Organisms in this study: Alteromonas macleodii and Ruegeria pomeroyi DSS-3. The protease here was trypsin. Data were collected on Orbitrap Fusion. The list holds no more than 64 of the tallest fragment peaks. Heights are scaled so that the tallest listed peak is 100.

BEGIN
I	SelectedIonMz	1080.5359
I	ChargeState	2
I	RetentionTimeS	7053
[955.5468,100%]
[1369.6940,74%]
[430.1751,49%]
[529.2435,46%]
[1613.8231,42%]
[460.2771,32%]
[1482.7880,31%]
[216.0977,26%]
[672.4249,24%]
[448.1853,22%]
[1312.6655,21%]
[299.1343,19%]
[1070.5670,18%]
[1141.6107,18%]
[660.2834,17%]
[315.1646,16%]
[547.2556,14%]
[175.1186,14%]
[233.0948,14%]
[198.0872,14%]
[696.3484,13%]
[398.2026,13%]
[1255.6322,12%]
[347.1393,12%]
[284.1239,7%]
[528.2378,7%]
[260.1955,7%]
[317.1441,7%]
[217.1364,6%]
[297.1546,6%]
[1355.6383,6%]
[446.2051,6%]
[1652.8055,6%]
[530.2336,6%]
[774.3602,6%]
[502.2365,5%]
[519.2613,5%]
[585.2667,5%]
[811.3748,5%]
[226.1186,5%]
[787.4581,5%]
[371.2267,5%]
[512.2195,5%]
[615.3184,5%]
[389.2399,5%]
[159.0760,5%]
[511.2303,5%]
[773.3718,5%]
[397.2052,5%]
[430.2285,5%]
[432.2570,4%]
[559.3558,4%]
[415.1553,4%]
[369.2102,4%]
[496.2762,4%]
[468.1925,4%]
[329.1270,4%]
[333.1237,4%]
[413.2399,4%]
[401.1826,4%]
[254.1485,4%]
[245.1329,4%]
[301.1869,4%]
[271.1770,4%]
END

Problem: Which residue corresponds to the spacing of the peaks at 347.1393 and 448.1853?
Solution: A residue mass of 101.0477, that of threonine (T), matches the observed gap of 101.0460.

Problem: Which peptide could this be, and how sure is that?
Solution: MTNTVMLGGNADPADLVAEIK
Confidence: 99%

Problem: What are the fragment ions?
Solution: int(TN-H2O) at 198.0872, int(TN) at 216.0977, int(ML-CO) at 217.1364, b2 at 233.0948, int(ML) at 245.1329, y2 at 260.1955, int(ADP) at 284.1239, int(NTV-H2O) at 297.1546, int(TNT-H2O) at 299.1343, int(NTV) at 315.1646, int(TNT) at 317.1441, b3-H2O at 329.1270, b3 at 347.1393, y3-H2O at 371.2267, y3 at 389.2399, int(PADL) at 397.2052, int(LVAE) at 413.2399, b4-H2O at 430.1751, int(NTVM) at 446.2051, b4 at 448.1853, y4 at 460.2771, int(PADLV) at 496.2762, a5 at 519.2613, b5-H2O at 529.2435, b5-NH3 at 530.2336, b5 at 547.2556, b6-H2O at 660.2834, y6 at 672.4249, b7-H2O at 773.3718, b7-NH3 at 774.3602, y7 at 787.4581, y9 at 955.5468, y10 at 1070.5670, y11 at 1141.6107, y13 at 1312.6655, y14 at 1369.6940, y15 at 1482.7880, y16 at 1613.8231

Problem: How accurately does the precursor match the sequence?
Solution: Calculated m/z: 1080.5374; error: -1.4 ppm.

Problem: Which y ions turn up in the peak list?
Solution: y2, y3, y4, y6, y7, y9, y10, y11, y13, y14, y15 and y16.

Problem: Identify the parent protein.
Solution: TldD/PmbA family protein (SPO3077, Q5LNX6, Ruegeria pomeroyi), residues 354 to 374.